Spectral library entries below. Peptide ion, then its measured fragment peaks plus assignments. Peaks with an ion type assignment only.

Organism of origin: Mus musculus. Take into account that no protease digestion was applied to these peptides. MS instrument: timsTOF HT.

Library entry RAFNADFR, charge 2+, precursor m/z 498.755
305.158	5	y2-NH3
322.187	78	y2
333.157	2	internal AFN
375.211	2	b3
437.215	2	y3
461.263	2	a4
472.231	4	b4-NH3
489.260	3	b4
489.744	1	prec-H2O++
490.242	21	prec-NH3++
532.298	8	a5
543.263	1	b5-NH3
560.295	5	b5
604.280	2	y5-H2O
605.277	2	y5-NH3
622.292	2	y5
658.299	17	b6-NH3
675.322	100	b6
769.361	5	y6
822.391	2	b7
840.400	10	y7
Probability correct: 99%

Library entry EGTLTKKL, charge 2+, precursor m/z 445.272
260.195	25	y2
270.111	3	b3-H2O
288.119	6	b3
343.236	4	y6-H2O++
358.243	10	internal TKK
371.746	6	y7-H2O++
379.727	3	b7++
388.295	17	y3
436.266	100	prec-H2O++
471.330	4	y4-H2O
484.250	5	b5-H2O
489.342	52	y4
502.243	7	b5
602.422	9	y5
703.481	8	y6
740.427	15	b7-H2O
758.436	13	b7
760.501	9	y7
Probability correct: 99%

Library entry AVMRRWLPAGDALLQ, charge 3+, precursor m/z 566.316
243.131	1	y2-NH3
260.157	10	y2
307.681	1	b5++
341.146	1	internal PAGD
457.263	3	b7++
542.277	1	y5-NH3
597.329	2	b5-NH3
614.350	1	b5
627.331	20	b11++
627.833	26	b11++ isotope
654.338	2	b12-NH3++
662.851	38	b12++
719.394	100	b13++
775.936	87	b14++
Probability correct: 99%